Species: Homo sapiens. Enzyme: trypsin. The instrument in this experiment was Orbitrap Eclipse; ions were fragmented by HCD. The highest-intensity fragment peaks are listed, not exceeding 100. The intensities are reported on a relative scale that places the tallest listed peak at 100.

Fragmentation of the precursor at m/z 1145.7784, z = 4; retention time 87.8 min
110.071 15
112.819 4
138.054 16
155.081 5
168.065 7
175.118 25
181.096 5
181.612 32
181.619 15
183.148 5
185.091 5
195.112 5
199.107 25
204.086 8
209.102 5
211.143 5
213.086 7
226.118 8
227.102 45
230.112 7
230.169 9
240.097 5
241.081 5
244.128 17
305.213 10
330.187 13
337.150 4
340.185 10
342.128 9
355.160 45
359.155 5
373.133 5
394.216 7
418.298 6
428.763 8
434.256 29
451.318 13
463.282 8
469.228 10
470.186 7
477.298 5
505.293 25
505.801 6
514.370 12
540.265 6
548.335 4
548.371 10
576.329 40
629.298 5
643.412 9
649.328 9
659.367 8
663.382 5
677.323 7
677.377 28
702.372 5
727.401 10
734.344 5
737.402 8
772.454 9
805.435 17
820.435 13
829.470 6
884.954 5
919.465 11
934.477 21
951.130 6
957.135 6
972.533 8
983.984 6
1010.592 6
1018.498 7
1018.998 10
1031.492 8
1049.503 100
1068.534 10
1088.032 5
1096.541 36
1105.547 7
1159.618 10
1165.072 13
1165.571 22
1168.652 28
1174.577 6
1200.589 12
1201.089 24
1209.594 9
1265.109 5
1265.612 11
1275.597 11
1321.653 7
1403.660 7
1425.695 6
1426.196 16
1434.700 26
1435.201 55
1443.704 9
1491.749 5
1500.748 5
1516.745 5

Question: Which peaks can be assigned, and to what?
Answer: y1 +R (175.118), y4 +ILL (514.370), y5 +E (643.412), y6 +E (772.454), y8 +AE (972.533), y10 +PV (1168.652), y12^2 +ER (727.401), y14^2 +GE (820.435), y15^2 +E (884.954), b1 +(+304.21)-E (434.256), b2 +A (505.293), b3 +A (576.329), b4 +T (677.377), b5 +Q (805.435), b6 +E (934.477), b7 +D (1049.503), b9 +PE (1275.597), b10 +Q (1403.660), b11 +L (1516.745), y16-H3PO4^2 (919.465), y17-H3PO4^2 (983.984), b4-H2O (659.367), b7-H2O (1031.492), b17-H2O^2 (1088.032), b20-H3PO4^2 (1209.594), a2 (477.298), a3 (548.335), internal-AAT-H2O (226.118), internal-AAT (244.128), internal-PEQ-H2O (337.150), internal-LPE (340.185), internal-EDP (342.128), internal-PEQ (355.160), internal-TQE (359.155), internal-QED (373.133), internal-PELE (469.228), internal-QEDP (470.186), internal-PELEA (540.265), internal-PELEAH (677.323), imm H (110.071), intact tag (305.213)

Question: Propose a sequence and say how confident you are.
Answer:
* (+304.21)-EAATQEDPEQLPELEAHGVS(+79.97)ES(+79.97)EGEERPVAEEEILLR | 99%

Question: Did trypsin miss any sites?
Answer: Count: 0.